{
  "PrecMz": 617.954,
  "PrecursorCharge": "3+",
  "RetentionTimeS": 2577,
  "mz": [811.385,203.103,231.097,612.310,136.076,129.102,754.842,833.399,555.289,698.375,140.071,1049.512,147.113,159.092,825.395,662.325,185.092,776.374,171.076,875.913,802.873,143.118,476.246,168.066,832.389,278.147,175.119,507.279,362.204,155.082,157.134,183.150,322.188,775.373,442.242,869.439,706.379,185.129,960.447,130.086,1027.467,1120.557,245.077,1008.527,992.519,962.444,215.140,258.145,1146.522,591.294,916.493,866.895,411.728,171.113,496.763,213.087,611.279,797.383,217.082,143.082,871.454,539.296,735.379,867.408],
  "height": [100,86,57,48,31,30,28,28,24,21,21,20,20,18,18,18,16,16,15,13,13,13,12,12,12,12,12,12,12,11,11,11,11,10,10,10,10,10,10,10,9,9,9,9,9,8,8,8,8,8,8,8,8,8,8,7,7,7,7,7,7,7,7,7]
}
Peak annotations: 129.102 = y1-H2O, 130.086 = y1-NH3, 136.076 = imm. Y, 143.118 = int. LG-CO, 147.113 = y1, 159.092 = imm. W, 171.113 = int. LG, 203.103 = a2, 213.087 = b2-H2O, 217.082 = int. DE-CO, 231.097 = b2, 245.077 = int. DE, 258.145 = y2-NH3, 362.204 = y3, 476.246 = y4, 539.296 = b5-H2O, 662.325 = y5, 754.842 = y12++, 802.873 = y13-NH3++, 811.385 = y13++, 825.395 = y6, 866.895 = y14-H2O++, 875.913 = y14++, 1027.467 = b9
Assignment: TELGRPDEEYWNSQK [very high]
PTMs: none; Elemental formula: C80H118N22O29; Calculated mass: 1850.8435 Da; Matched intensity: 52%; Cleavages seen: 8 of 14

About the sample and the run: Derived from Homo sapiens. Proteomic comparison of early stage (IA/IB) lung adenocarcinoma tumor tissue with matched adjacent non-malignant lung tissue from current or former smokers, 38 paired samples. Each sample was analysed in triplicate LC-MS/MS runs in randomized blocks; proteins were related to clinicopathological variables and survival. Recorded for this sample: material: lung tissue; clinical group: adjacent non-malignant lung tissue; method: nanoLC-MS/MS, Q Exactive Plus, data-dependent, label-free. Dissociation method: HCD.